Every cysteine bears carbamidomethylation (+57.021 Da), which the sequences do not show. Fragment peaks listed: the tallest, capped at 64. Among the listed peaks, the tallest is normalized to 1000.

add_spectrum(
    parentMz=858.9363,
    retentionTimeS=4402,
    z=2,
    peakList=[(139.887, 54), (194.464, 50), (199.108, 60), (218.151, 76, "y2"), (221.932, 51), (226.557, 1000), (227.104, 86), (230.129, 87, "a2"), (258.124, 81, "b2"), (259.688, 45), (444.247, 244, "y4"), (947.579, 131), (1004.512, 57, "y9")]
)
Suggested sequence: AWGADVINM[Oxidation]SVLPEAK (prob. 0.90)
Calculated mass: 1715.8553 Da | Explained intensity: 27% | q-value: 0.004 | Order taken from the database: A1-W2, G3-I7, N8-L12, P13-E14, A15-K16

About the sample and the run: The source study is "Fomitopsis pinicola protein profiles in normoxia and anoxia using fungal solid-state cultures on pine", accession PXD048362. Sample origin: Fomitopsis pinicola. Shotgun proteomics compared the brown-rot fungus Fomitopsis pinicola grown in solid-state culture on pine wood under normoxia (air) and anoxia (nitrogen). The aim was to characterise the molecular changes, including wood-degrading enzymes, induced by each atmosphere. Digestion of the proteins employed trypsin. Instrument = Orbitrap Exploris 480.